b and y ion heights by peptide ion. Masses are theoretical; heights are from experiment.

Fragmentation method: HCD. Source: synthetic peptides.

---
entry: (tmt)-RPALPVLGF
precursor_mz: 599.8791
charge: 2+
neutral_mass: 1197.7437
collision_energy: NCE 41
ions:
  - Mz: 166.086
    height: 2199
    label: "y1"
  - Mz: 223.108
    height: 1700
    label: "y2"
  - Mz: 334.226
    height: 1500
    label: "b4^2+"
  - Mz: 336.192
    height: 200
    label: "y3"
  - Mz: 382.753
    height: 9999
    label: "b5^2+"
  - Mz: 386.271
    height: 1400
    label: "b1"
  - Mz: 432.287
    height: 3501
    label: "b6^2+"
  - Mz: 483.324
    height: 200
    label: "b2"
  - Mz: 488.829
    height: 800
    label: "b7^2+"
  - Mz: 517.340
    height: 300
    label: "b8^2+"
  - Mz: 532.313
    height: 200
    label: "y5"
  - Mz: 554.361
    height: 800
    label: "b3"
  - Mz: 667.445
    height: 2300
    label: "b4"
  - Mz: 764.498
    height: 600
    label: "b5"
  - Mz: 863.566
    height: 2300
    label: "b6"
  - Mz: 976.651
    height: 200
    label: "b7"
  - Mz: 1033.672
    height: 200
    label: "b8"

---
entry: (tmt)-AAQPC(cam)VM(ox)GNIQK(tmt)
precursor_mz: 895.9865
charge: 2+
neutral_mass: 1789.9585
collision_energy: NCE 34
ions:
  - Mz: 301.207
    height: 3437
    label: "b1"
  - Mz: 372.244
    height: 5156
    label: "b2"
  - Mz: 376.276
    height: 3125
    label: "y1"
  - Mz: 500.303
    height: 9999
    label: "b3"
  - Mz: 504.334
    height: 2344
    label: "y2"
  - Mz: 617.418
    height: 625
    label: "y3"
  - Mz: 646.339
    height: 469
    label: "y9^2+"
  - Mz: 731.461
    height: 312
    label: "y4"
  - Mz: 757.386
    height: 469
    label: "b5"
  - Mz: 788.483
    height: 937
    label: "y5"
  - Mz: 856.455
    height: 937
    label: "b6"
  - Mz: 935.518
    height: 156
    label: "y6"
  - Mz: 1291.670
    height: 625
    label: "y9"

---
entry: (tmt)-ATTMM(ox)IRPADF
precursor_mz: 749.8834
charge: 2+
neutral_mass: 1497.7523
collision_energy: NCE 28
ions:
  - Mz: 301.207
    height: 300
    label: "b1"
  - Mz: 449.203
    height: 200
    label: "y4"
  - Mz: 525.786
    height: 400
    label: "b7^2+"
  - Mz: 667.344
    height: 1200
    label: "b10^2+"
  - Mz: 718.388
    height: 9999
    label: "y6"